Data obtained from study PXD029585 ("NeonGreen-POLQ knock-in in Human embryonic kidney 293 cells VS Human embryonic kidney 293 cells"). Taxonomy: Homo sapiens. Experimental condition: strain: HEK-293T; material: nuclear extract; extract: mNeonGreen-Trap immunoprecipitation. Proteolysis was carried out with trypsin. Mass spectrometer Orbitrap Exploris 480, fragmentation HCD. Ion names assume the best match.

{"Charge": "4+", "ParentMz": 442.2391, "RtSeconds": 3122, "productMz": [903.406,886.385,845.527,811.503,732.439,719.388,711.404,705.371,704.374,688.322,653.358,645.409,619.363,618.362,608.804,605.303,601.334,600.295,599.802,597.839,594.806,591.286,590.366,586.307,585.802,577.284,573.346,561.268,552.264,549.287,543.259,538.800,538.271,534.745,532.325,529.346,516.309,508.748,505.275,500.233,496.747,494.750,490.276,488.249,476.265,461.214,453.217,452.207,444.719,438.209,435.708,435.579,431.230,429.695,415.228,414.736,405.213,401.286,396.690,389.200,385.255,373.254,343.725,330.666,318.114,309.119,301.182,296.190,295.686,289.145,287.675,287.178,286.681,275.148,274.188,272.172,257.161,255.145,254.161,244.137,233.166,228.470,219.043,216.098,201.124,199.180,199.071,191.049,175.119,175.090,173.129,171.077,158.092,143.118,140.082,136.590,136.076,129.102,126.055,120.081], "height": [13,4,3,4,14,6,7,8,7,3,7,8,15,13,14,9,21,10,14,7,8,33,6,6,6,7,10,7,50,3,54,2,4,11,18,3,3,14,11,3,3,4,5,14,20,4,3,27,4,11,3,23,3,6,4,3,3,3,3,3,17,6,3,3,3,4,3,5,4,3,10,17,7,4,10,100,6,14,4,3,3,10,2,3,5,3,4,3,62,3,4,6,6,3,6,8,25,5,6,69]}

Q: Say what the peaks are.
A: 175.119 [y1], 272.172 [y2], 136.590 [y2^2], 385.255 [y3], 532.325 [y4], 645.409 [y5], 732.439 [y6], 845.527 [y7], 711.404 [y12^2], 461.214 [b8^2], 561.268 [b10^2], 158.092 [y1-17], 254.161 [y2-18], 255.145 [y2-17], 199.071 [b2-18], 903.406 [b8-18], 452.207 [b8-18^2], 508.748 [b9-18^2], 552.264 [b10-18^2], 608.804 [b11-18^2], 173.129 [int. LS-28], 201.124 [int. LS], 216.098 [int. SQ], 120.081 [Imm-F]

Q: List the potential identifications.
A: {"ESQGERPHLSLFIPR": "99%"}

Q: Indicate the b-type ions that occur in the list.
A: b8 and b10.